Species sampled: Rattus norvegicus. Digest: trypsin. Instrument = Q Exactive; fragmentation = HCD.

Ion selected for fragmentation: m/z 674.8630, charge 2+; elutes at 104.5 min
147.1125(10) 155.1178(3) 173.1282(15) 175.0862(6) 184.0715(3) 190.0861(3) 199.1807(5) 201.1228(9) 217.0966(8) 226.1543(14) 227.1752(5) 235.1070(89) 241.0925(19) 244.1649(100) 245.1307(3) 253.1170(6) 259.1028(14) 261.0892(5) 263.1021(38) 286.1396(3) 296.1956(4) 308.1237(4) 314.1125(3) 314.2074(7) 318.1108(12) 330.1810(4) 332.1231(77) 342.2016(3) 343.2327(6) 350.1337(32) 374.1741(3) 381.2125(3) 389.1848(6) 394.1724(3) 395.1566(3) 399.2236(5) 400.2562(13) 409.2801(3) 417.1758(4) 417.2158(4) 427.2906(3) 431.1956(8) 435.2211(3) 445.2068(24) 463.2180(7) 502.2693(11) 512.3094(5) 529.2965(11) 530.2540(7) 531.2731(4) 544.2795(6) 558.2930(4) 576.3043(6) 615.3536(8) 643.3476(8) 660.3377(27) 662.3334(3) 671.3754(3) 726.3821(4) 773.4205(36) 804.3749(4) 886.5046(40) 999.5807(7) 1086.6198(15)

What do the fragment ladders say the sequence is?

Since the precursor at m/z 674.8630 has charge 2+, its neutral mass is 1347.711 Da.

y ladder as read from the C-terminus, with water plus a proton (19.018) as the base:
y1 147.1125: +128.0947 = K
y2 244.1649: +97.0524 = P
y3 343.2327: +99.0678 = V
y4 400.2562: +57.0235 = G
y5 529.2965: +129.0403 = E
y6 660.3377: +131.0412 = M
y7 773.4205: +113.0828 = L/I
y8 886.5046: +113.0841 = L/I
y9 999.5807: +113.0761 = L/I
y10 1086.6198: +87.0391 = S
From the final y ion to the whole peptide (MH+): 262.10 = a gap, perhaps D + F, or M + M

b ladder, starting at 1.007 for a proton, read from the N-terminus:
b2 263.1021: +262.0948 = a gap, perhaps D + F, or M + M
b3 350.1337: +87.0316 = S
b4 463.2180: +113.0843 = L/I
b5 576.3043: +113.0863 = L/I

That gives <gap 262.0948>SLLLMEGVPK; these steps do not settle the rest. Each L may be isoleucine.

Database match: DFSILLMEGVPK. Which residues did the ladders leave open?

262.0948 = DF (calculated 262.095)
The whole peptide comes to 1347.711 Da, against 1347.711 measured.

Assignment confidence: near certain
Labelled peaks: 147.1125 y(1) | 173.1282 int SI-CO | 199.1807 int IL-CO | 201.1228 int SI | 226.1543 y(2)-H2O | 227.1752 int IL | 235.1070 a(2) | 244.1649 y(2) | 245.1307 int LM | 261.0892 int ME | 263.1021 b(2) | 286.1396 int EGV | 296.1956 int SIL-H2O | 314.2074 int SIL | 318.1108 int MEG | 332.1231 b(3)-H2O | 343.2327 y(3) | 350.1337 b(3) | 374.1741 int LME | 400.2562 y(4) | 417.1758 int MEGV | 427.2906 int SILL | 431.1956 int LMEG | 435.2211 a(4) | 445.2068 b(4)-H2O | 463.2180 b(4) | 529.2965 y(5) | 558.2930 b(5)-H2O | 576.3043 b(5) | 660.3377 y(6) | 671.3754 b(6)-H2O | 773.4205 y(7) | 886.5046 y(8) | 999.5807 y(9) | 1086.6198 y(10)